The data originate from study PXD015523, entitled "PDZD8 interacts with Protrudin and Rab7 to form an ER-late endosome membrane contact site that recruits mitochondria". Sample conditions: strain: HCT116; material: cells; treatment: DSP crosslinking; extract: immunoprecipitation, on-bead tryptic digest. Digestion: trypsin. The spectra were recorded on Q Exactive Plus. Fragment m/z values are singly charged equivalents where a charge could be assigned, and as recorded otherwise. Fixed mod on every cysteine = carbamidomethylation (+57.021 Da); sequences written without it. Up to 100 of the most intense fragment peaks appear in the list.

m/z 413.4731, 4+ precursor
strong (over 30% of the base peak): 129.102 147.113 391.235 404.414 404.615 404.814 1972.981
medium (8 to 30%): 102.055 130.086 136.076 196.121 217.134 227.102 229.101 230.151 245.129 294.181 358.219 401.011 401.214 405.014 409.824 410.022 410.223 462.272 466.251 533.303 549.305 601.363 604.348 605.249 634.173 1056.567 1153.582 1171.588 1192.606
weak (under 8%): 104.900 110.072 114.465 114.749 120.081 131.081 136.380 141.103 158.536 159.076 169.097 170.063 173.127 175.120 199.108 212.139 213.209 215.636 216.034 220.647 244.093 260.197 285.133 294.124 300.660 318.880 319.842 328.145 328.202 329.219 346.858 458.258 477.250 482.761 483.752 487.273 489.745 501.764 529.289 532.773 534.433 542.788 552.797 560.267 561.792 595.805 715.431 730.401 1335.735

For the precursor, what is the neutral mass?
1649.863 Da [(m/z − 1.00728) × 4].

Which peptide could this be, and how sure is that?
TKVEATKNETSAPFK [high, 99%]

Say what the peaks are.
391.24 -> y3 | 129.10 -> y1-H2O | 147.11 -> y1 | 196.12 -> y3²⁺ | 549.31 -> y5 | 294.18 -> y2 | 230.15 -> b2 | 462.27 -> y4 | 130.09 -> y1-NH3 | 102.06 -> E immonium | 1171.59 -> b11-H2O | 329.22 -> b3 | 120.08 -> F immonium | 458.26 -> b4 | 542.79 -> b10-H2O²⁺ | 212.14 -> b2-H2O | 561.79 -> y10²⁺

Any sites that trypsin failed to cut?
Missed cleavages: 2; C-terminal to K2 and K7.